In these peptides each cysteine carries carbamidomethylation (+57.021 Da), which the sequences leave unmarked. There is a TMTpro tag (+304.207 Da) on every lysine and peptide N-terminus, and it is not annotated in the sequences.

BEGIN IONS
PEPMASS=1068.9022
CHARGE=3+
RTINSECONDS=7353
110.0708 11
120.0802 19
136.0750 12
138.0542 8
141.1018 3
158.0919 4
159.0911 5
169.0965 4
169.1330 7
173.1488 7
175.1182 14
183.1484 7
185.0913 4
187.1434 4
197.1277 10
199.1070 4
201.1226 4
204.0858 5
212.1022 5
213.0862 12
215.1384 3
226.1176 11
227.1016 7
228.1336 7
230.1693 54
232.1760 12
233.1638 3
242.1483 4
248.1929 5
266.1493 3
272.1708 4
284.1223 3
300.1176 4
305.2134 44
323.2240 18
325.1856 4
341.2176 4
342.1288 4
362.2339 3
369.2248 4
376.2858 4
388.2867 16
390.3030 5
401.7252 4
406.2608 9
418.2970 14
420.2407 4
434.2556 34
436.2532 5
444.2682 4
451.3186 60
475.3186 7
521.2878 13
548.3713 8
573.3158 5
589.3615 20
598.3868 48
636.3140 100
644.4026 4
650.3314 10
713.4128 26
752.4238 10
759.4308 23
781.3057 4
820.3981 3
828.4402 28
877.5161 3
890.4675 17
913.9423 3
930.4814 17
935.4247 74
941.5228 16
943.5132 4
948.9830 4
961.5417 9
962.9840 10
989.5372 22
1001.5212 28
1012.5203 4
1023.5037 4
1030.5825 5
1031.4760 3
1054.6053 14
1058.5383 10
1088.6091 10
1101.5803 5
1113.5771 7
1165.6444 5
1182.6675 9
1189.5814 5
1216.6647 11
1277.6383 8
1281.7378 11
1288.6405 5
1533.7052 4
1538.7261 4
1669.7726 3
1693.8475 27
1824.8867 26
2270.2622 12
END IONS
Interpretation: ESDPSDPNKDMVVQLIDDFK (very strong)
Precursor mass error: +0.2 ppm | Explained intensity: 56% | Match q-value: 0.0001 | From protein: SRSF protein kinase 2 (Srpk2, O54781) | Protein positions: 132-151 | Measured neutral mass: 3203.685 Da
Ion assignments:
immonium F: 120.0802
int(PS): 185.0913
int(PN): 212.1022
int(DP): 213.0862
int(VQ): 228.1336
int(QL): 242.1483
int(SDP): 300.1176
intact tag: 305.2134
int(VQL): 341.2176
a1: 406.2608
b1: 434.2556
y1: 451.3186
b2: 521.2878
y2: 598.3868
b3: 636.3140
int(PNK): 644.4026
y3: 713.4128
int(DPNK): 759.4308
b5: 820.3981
y4: 828.4402
int(PNKDM): 890.4675
b6: 935.4247
y5: 941.5228
int(PSDPNK): 943.5132
int(PNKDMV): 989.5372
y6: 1054.6053
y7-NH3: 1165.6444
y7: 1182.6675
y8: 1281.7378
b10: 1693.8475
b11: 1824.8867
y14: 2270.2622

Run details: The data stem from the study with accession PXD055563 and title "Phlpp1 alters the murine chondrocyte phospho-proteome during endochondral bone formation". Sample origin: Mus musculus. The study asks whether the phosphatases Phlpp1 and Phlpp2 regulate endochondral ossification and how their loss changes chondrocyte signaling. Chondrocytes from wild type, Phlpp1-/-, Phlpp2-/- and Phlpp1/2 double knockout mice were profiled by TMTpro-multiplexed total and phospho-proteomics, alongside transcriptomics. Conditions of this sample: material: chondrocytes; extract: total protein (unenriched); fraction: 11. Digest: trypsin. MS/MS acquired on Orbitrap Fusion Lumos.